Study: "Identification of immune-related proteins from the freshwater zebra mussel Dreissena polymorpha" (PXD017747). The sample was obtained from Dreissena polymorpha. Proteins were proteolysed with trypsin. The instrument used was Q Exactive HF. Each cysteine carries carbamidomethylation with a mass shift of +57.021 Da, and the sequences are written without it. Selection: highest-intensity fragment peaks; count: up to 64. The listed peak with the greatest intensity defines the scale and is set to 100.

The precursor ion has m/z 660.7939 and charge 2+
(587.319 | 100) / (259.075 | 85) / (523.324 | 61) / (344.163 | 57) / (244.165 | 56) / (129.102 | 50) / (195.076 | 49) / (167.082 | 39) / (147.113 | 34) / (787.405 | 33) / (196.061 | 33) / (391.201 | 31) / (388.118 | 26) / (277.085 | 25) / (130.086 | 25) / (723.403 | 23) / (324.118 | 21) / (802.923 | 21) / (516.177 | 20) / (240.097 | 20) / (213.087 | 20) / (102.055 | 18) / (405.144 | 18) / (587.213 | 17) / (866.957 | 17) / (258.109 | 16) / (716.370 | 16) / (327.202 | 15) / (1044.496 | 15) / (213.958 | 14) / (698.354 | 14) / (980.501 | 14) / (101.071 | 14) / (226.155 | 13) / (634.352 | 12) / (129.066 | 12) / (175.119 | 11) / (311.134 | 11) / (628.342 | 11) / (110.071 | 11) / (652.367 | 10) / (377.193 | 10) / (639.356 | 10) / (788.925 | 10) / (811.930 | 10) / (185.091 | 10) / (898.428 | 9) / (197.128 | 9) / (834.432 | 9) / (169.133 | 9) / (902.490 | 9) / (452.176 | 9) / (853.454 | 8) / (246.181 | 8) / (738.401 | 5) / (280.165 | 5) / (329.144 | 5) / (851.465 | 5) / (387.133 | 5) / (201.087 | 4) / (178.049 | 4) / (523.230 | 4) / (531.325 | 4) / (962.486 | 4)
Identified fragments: 147.113 is y1 +K | 244.165 is y2 +P | 391.201 is y3 +M[Oxidation] | 587.319 is y5 +PV | 716.370 is y6 +E | 787.405 is y7 +A | 1044.496 is y9 +EQ | 277.085 is b2 +EM[Oxidation] | 129.102 is y1-H2O | 130.086 is y1-NH3 | 226.155 is y2-H2O | 327.202 is y3-CH4SO | 523.324 is y5-CH4SO | 652.367 is y6-CH4SO | 698.354 is y6-H2O | 723.403 is y7-CH4SO | 851.465 is y8-CH4SO | 898.428 is y8-NH3 | 980.501 is y9-CH4SO | 213.087 is b2-CH4SO | 259.075 is b2-H2O | 388.118 is b3-H2O | 516.177 is b4-H2O | 587.213 is b5-H2O | 102.055 is a1 | 169.133 is int. PV-CO | 197.128 is int. PV | 201.087 is int. AE | 240.097 is int. EQ-H2O | 258.109 is int. EQ | 311.134 is int. EQA-H2O | 329.144 is int. EQA | 344.163 is int. PVM[Oxidation] | 387.133 is int. M[Oxidation]EQ-H2O | 405.144 is int. M[Oxidation]EQ | 101.071 is Q immonium
Top candidate: EM[Oxidation]EQAEPVM[Oxidation]PK
Conf.: 0.99
PTMs: oxidation on M2 and oxidation on M9
Formula: C54H89N13O21S2
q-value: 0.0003
Source protein: Filamin-A (DPMN_032751, A0A9D4RKE0)
Location: 356-366
Taxon: Dreissena polymorpha
Stretches of unproven order: E1-M2, E3-Q4, P7-V8